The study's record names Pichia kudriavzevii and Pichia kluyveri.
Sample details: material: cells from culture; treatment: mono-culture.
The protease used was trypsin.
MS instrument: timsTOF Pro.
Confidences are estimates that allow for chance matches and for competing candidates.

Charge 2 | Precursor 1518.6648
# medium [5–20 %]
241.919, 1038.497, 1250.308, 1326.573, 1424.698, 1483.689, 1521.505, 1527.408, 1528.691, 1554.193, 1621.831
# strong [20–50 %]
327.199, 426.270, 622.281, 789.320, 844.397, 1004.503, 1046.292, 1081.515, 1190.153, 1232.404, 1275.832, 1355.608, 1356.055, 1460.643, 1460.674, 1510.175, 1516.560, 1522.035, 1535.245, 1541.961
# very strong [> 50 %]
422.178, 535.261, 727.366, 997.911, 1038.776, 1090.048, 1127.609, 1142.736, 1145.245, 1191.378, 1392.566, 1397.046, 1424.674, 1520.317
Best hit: NLVVSDYSTGSSYSYSGTSGSWESIDC(+57.02)K, highly likely
Theoretical neutral mass: 3035.2978 Da
Mass error: +5.7 ppm
Intensity explained: 18%
Backbone bonds with an ion: 7 of 27
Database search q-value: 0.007
Neutral mass: 3035.315 Da
Order not shown by the fragments: N1-V3, S5-S14, Y15-S16, G17-E23, D26-K28
Ion assignments: {"327.199": "b3", "422.178": "y3", "426.270": "b4", "535.261": "y4", "622.281": "y5", "1326.573": "y12", "1355.608": "b13-H2O", "1460.643": "b14"}